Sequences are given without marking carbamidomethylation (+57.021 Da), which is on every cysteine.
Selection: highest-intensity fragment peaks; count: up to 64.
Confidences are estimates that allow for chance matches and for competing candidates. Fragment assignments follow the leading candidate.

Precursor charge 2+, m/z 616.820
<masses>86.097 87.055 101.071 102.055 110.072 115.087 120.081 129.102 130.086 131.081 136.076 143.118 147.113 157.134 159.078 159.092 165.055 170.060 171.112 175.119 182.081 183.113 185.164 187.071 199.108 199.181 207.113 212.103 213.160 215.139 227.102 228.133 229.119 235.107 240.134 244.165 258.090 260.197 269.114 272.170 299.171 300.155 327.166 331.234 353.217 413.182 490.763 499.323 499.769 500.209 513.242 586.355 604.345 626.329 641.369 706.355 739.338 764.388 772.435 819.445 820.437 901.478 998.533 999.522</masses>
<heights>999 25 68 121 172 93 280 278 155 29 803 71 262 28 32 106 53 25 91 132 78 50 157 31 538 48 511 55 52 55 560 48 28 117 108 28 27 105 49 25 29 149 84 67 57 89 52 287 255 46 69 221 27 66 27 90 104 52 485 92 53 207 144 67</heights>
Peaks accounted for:
- y1, 147.113
- y2, 260.197
- y3, 331.234
- y5, 499.323
- y6, 586.355
- y7, 772.435
- y8, 901.478
- y9, 998.533
- y9^2, 499.769
- b2, 235.107
- y1-H2O, 129.102
- y1-NH3, 130.086
- y9-H2O^2, 490.763
- a2, 207.113
- internal PE-CO, 199.108
- internal PE, 227.102
- internal PAA, 240.134
- internal SPAA, 327.166
- internal PAAI, 353.217
- internal PEW, 413.182
- imm L/I, 86.097
- imm E, 102.055
- imm Y, 136.076
- imm W, 159.092
Best hit: AYPEWSPAAIK
P(correct): 0.99
Theoretical neutral mass: 1231.6237 Da
Cleavages seen: 8 of 10
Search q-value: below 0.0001
Order not fixed by the main ion series: A1-Y2, P7-A8

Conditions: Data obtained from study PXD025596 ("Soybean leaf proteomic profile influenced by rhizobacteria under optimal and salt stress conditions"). This sample is of Glycine max origin. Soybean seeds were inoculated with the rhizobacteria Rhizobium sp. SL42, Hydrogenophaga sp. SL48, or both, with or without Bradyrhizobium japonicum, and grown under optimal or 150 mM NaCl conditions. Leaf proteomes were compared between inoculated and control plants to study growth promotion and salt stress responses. Sample details: material: leaf; setting: growth chamber, vermiculite; time: 28 days after planting. The peptides come from proteins digested with trypsin. MS/MS acquired on Q Exactive HF.